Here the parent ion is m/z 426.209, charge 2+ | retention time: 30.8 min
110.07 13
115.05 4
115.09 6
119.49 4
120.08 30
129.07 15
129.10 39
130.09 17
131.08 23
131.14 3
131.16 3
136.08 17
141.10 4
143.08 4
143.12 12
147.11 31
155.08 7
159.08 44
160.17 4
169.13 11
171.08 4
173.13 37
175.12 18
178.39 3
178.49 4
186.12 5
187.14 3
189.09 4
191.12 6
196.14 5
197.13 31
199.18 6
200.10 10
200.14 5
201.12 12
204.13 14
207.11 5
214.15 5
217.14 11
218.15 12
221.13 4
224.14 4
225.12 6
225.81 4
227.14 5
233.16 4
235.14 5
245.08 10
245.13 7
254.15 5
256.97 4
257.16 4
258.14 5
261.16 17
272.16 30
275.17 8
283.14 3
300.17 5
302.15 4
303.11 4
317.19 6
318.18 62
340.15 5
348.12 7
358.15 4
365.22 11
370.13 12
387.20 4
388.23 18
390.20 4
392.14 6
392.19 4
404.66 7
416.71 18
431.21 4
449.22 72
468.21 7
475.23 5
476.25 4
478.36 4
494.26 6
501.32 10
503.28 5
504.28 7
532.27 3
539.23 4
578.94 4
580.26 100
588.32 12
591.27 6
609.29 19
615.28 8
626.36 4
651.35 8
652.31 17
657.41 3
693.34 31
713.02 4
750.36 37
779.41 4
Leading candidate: TGLMMGGGK (0.99)
Explained intensity: 47% | Backbone bonds with an ion: 8 of 8 | From protein: Glutamate dehydrogenase (gdhA, C6EVR5) | Residues: 104-112 | Taxon: Phaffia rhodozyma | Specificity: one end was not made by the enzyme
What each peak is:
int(GG) 115.05
y1-H2O 129.10
y1-NH3 130.09
a2 131.08
y1 147.11
b2 159.08
y2-H2O 186.12
y2 204.13
int(LM-CO) 217.14
int(LM) 245.13
b3-H2O 254.15
y3 261.16
b3 272.16
y4-H2O 300.17
int(GLM) 302.15
int(MGGG) 303.11
y4 318.18
y5 449.22
y6 580.26
y7 693.34
y8 750.36

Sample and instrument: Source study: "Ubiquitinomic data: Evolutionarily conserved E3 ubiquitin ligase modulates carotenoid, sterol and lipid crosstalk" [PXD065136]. This sample is of Phaffia rhodozyma origin. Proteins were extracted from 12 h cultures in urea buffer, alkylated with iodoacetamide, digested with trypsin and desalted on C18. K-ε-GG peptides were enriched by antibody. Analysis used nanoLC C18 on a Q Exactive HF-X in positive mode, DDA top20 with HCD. Sample conditions: strain: CBS 6938; genotype: wild type; material: cells; time: 12 h culture; extract: K-ε-GG ubiquitin remnant peptide enrichment. Cleavage enzyme: trypsin. Instrument: Q Exactive HF-X (fragmentation by HCD).